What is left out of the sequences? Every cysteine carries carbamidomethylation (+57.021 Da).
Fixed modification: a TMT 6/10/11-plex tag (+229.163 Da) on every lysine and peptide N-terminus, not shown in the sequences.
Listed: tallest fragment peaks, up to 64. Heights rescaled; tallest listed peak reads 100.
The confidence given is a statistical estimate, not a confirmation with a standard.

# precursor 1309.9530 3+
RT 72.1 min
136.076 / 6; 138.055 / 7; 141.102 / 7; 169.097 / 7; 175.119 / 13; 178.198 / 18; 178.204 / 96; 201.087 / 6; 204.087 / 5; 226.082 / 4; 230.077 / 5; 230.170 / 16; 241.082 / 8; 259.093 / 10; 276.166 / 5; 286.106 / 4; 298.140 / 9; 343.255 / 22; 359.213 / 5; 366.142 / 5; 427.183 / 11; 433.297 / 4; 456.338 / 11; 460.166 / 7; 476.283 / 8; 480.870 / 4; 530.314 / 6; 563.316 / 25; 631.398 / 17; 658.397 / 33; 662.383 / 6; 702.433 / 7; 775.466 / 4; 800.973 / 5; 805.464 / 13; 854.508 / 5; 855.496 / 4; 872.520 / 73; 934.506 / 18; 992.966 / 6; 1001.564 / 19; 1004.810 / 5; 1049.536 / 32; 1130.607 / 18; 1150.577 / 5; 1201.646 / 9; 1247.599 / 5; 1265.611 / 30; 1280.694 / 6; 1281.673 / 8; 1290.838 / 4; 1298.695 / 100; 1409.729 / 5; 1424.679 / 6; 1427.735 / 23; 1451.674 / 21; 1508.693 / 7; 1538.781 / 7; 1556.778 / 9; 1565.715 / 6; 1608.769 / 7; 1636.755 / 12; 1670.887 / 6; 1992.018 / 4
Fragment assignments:
136.08 Imm-Y
141.10 int. PA-CO
169.10 int. PA
175.12 y1
201.09 int. AE
230.08 int. DN
230.17 cleaved tag
241.08 int. EE-H2O
259.09 int. EE
276.17 y2
298.14 int. EPA
343.26 b1
427.18 int. EEPA
456.34 b2
460.17 int. TDNE
476.28 y4
563.32 y5
658.40 b4
662.38 y6
775.47 y7
805.46 b5
854.51 y8-H2O
855.50 y8-NH3
872.52 y8
934.51 b6
1001.56 y9
1049.54 b7
1130.61 y10
1150.58 b8
1201.65 y11
1247.60 b9-H2O
1265.61 b9
1280.69 y12-H2O
1281.67 y12-NH3
1298.70 y12
1409.73 y13-H2O
1427.74 y13
1451.67 b11
1508.69 b12
1538.78 y14-H2O
1556.78 y14
1565.72 b13
1608.77 a14
1636.76 b14
Peptide candidates:
1. LISDFEDTDGEGGAYTDNELEEPAEEPLVSSITR [0.99]
Modifications: only the fixed ones | Precursor mass error: +2.5 ppm | Explained intensity: 75% | Backbone bonds with an ion: 25 of 33 | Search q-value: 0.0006 | Measured neutral mass: 3926.837 Da | Residues whose order the peaks leave open: S3-D4, G10-E11, Y15-L20, S31-I32

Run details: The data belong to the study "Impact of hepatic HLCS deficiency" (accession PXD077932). Sampled organism(s): Mus musculus. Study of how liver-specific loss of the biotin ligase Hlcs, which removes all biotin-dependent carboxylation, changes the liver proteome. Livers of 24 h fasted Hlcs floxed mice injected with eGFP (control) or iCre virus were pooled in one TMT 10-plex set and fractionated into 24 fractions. Sample details: run type: fraction series; material: liver; genotype: Hlcs floxed; time: 24 h fasted; tmt mix: eGFP-injected control and iCre-injected Hlcs liver knockout; fraction: 23. Digestion protease: trypsin. For these measurements the instrument was Orbitrap Fusion Lumos and fragmentation was done by HCD.